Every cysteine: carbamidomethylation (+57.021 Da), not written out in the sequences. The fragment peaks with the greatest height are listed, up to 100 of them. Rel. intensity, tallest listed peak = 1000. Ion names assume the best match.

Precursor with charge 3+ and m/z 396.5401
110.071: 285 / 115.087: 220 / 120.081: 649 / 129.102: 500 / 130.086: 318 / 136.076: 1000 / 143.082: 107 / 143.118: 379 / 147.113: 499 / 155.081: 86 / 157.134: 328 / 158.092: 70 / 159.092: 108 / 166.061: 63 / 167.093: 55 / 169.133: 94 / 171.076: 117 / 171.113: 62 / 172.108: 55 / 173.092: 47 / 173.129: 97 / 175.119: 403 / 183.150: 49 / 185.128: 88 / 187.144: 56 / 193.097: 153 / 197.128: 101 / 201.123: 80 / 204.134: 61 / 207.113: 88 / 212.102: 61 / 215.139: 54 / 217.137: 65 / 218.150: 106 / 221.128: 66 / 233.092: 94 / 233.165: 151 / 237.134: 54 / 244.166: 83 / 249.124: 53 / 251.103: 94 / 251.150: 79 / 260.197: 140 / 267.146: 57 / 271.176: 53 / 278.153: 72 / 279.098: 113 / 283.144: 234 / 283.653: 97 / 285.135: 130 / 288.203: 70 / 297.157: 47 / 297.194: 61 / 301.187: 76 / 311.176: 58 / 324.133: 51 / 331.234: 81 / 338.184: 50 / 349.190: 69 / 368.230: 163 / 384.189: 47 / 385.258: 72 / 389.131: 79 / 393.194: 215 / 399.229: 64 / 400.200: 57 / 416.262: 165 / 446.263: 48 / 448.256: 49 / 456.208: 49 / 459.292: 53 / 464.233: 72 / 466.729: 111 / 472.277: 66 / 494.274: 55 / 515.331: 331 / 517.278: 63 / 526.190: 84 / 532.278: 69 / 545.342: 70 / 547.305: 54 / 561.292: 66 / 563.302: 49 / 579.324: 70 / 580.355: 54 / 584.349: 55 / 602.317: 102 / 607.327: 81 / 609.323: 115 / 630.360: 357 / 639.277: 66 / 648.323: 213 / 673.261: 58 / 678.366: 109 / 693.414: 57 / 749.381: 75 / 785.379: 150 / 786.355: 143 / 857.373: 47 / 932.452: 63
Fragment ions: 147.113 is y1 +K, 260.197 is y2 +L, 331.234 is y3 +A, 446.263 is y4 +D, 561.292 is y5 +D, 648.323 is y6 +S, 785.379 is y7 +H, 393.194 is y7^2+, 932.452 is y8 +F, 466.729 is y8^2+, 143.082 is b2 +AA, 857.373 is b8, 129.102 is y1-18, 130.086 is y1-17, 384.189 is y7-18^2+, 609.323 is b6-18, 115.087 is a2, 389.131 is internal SDDA, 110.071 is immonium H, 120.081 is immonium F
Suggested sequence: AAIFHSDDALK 99%
Chemical formula: C53H82N14O17; Calculated mass: 1186.5982 Da; Intensity explained: 31%; Bond coverage: 9 of 10; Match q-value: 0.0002; Organism: Homo sapiens

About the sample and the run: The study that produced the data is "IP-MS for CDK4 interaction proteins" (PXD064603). Species: Homo sapiens. Experimental condition: strain: HEK-293T; material: cells; genotype: Flag-CDK4 overexpression; treatment: anti-Flag immunoprecipitation; time: 48 h after transfection; extract: Flag M2-agarose pull-down, SDS-PAGE. Peptides were produced with trypsin as the protease. Spectra were recorded on Orbitrap Fusion Lumos using HCD fragmentation.